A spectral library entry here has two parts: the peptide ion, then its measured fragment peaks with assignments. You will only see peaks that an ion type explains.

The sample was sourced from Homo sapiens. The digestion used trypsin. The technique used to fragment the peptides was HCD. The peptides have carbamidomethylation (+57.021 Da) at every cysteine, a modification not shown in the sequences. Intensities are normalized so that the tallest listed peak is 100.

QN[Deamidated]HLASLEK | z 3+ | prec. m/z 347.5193
110.072 29 immonium H
129.103 56 y1-H2O
130.087 37 y1-NH3
147.114 56 y1
173.130 16 int. SL-CO
201.125 10 int. SL
238.619 4 b4-H2O 2+
238.641 3 y4 2+
253.095 8 int. N[Deamidated]H
258.147 61 y2-H2O
276.157 35 y2
317.655 10 b6-H2O 2+
318.149 8 b6-NH3 2+
341.517 9 p-H2O 3+
341.848 10 p-NH3 3+
363.144 34 b3-H2O
364.127 100 b3-NH3
381.154 8 b3
389.244 23 y3
399.231 4 y7 2+
447.742 3 y8-H2O 2+
448.234 4 y8-NH3 2+
456.747 3 y8 2+
458.262 7 y4-H2O
476.278 44 y4
477.212 55 b4-NH3
547.316 31 y5
548.250 30 b5-NH3
634.300 3 b6-H2O
635.284 19 b6-NH3
660.400 12 y6
ID confidence: confident